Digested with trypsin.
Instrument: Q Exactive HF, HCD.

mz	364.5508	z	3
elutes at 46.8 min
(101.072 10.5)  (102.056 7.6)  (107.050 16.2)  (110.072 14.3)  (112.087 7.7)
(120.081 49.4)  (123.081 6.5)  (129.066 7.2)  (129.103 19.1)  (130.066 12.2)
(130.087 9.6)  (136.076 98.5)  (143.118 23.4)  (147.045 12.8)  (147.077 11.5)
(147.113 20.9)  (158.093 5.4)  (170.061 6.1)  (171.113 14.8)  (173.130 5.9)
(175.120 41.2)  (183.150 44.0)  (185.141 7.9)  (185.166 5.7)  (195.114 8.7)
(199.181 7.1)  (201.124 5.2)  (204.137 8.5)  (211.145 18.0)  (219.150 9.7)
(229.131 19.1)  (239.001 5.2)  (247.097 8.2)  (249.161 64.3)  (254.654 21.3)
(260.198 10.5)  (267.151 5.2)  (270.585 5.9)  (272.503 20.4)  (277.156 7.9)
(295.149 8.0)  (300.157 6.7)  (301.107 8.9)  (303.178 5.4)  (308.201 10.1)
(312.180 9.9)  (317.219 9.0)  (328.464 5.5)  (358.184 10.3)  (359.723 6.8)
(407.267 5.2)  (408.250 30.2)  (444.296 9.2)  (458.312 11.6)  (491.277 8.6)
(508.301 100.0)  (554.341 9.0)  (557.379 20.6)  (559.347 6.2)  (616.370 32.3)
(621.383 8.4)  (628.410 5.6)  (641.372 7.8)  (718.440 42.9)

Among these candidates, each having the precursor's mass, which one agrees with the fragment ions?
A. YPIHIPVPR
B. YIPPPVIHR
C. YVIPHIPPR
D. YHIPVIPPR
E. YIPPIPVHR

E

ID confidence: almost certain
Labelled peaks:
110.072,imm(H)
112.087,imm(R-17)
136.076,imm(Y)
158.093,y1-17
175.120,y1
183.150,internal-IP-28
195.114,internal-PP
211.145,internal-IP
249.161,a2
254.654,y4^2
272.503,y7^3
277.156,b2
308.201,internal-IPP
312.180,y2
359.723,y6^2
407.267,internal-PIPV
408.250,y7^2
491.277,y4-17
508.301,y4
621.383,y5
718.440,y6